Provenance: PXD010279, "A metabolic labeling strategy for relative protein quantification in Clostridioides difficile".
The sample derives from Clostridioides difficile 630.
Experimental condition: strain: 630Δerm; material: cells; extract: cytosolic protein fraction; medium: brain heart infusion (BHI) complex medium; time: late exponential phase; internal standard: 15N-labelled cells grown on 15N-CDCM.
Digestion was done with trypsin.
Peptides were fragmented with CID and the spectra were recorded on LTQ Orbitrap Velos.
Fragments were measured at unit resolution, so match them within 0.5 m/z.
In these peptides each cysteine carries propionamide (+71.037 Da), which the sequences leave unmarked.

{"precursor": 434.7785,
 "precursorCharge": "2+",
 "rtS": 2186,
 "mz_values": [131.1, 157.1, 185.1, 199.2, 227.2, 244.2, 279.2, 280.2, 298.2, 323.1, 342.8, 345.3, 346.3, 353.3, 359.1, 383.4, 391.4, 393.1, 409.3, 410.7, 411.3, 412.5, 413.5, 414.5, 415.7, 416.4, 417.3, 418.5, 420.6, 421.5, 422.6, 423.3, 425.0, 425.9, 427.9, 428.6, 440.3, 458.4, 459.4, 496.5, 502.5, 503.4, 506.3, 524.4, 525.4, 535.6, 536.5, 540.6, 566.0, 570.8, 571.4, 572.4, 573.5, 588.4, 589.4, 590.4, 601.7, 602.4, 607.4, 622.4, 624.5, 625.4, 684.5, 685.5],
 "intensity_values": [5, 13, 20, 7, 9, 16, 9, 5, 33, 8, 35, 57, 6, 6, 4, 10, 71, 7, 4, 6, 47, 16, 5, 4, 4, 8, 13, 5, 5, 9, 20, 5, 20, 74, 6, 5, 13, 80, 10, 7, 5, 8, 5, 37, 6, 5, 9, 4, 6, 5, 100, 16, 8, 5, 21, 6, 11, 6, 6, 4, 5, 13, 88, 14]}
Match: SPILITPK
Reliability: almost certain, 99%
Mods: none
Molecular formula: C41H73N9O11
Theoretical neutral mass: 867.5430 Da
Precursor error: -0.6 ppm
Explained intensity: 72%
Bond coverage: 6 of 7
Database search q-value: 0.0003
Precursor neutral mass: 867.542 Da
Order not shown by the fragments: P7-K8
Peak labels:
157.1 a2
185.1 b2
227.2 y2-NH3
244.2 y2
298.2 b3
342.8 y6++
345.3 y3
391.4 y7++
411.3 b4
412.5 b4 isotope
425.9 prec-H2O++
440.3 y4-H2O
458.4 y4
459.4 y4 isotope
506.3 b5-H2O
524.4 b5
525.4 b5 isotope
571.4 y5
572.4 y5 isotope
607.4 b6-H2O
625.4 b6
684.5 y6
685.5 y6 isotope